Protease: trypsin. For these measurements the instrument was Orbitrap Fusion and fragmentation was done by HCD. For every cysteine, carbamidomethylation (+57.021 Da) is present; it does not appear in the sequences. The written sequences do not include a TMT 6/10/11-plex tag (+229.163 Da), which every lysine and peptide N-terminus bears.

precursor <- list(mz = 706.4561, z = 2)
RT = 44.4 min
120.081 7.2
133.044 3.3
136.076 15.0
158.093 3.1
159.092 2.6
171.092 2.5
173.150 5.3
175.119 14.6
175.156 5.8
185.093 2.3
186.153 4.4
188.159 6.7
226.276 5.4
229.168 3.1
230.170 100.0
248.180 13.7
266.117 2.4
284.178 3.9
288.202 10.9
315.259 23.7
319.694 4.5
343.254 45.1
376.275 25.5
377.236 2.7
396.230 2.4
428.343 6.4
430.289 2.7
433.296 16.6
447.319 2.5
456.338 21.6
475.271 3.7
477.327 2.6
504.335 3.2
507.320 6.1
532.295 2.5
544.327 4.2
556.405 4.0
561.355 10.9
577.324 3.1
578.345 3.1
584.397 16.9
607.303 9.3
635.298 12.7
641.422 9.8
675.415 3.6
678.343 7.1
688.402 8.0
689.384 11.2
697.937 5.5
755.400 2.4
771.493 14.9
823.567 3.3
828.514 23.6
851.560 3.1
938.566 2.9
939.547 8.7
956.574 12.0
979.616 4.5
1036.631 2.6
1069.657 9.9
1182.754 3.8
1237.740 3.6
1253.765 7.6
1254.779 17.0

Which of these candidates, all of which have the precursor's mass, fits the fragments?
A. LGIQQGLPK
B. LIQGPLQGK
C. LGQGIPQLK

Answer B: LIQGPLQGK.

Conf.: 99%
Ions assigned:
- 230.17: tag ion
- 343.25: b1
- 376.28: y1
- 315.26: a1
- 828.51: y6
- 456.34: b2
- 584.40: b3
- 433.30: y2
- 771.49: y5
- 956.57: y7
- 561.36: y3
- 1069.66: y8
- 641.42: b4
- 939.55: y7-NH3
- 428.34: a2
- 697.94: precursor-NH3²⁺
- 979.62: b7
- 544.33: y3-NH3
- 556.41: a3
- 851.56: b6
- 1036.63: b8